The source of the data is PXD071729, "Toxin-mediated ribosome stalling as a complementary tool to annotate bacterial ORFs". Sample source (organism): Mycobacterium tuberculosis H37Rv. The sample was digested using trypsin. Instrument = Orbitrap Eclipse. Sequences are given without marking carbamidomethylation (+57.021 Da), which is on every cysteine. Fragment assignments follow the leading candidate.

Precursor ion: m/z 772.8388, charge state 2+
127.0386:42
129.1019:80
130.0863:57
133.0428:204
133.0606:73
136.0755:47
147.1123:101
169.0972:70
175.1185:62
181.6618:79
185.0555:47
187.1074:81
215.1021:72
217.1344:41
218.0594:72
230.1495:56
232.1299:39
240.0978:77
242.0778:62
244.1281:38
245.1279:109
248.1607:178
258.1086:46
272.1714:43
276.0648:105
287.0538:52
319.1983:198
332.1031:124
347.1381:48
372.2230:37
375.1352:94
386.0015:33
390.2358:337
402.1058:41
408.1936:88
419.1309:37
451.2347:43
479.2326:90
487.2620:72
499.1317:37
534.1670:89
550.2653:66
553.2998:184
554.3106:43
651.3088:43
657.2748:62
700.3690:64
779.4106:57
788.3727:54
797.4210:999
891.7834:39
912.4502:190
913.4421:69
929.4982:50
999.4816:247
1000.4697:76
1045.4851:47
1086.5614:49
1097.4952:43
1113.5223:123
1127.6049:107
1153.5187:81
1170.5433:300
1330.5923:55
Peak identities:
  147.11 y1+
  248.16 y2+
  319.20 y3+
  390.24 y4+
  553.30 y5+
  700.37 y6+
  797.42 y7+
  912.45 y8+
  999.48 y9+
  1113.52 y10+
  1170.54 y11+
  215.10 b2+
  375.14 b3+
  129.10 y1-H2O+
  130.09 y1-NH3+
  230.15 y2-H2O+
  372.22 y4-H2O+
  779.41 y7-H2O+
  1153.52 y11-NH3+
  657.27 y12-NH3++
  187.11 a2+
  347.14 a3+
  217.13 int. PF-CO
  218.06 int. CG
  244.13 int. AAT
  245.13 int. PF
  276.06 int. DC
  332.10 int. CGN
  408.19 int. PFY
  479.23 int. PFYA
  550.27 int. PFYAA
  133.04 Imm-C(cam)
  136.08 Imm-Y
Peptide: VDCGNSDPFYAATK (very high, 99%)
Calculated monoisotopic mass: 1543.6613 Da
Mass error: +1.1 ppm
Intensity explained: 73%
Backbone bonds with an ion: 12 of 13
From protein: Acyl-CoA:diacylglycerol acyltransferase (Rv0774c, I6Y8R4)
Protein's organism: Mycobacterium tuberculosis
Precursor neutral mass: 1543.663 Da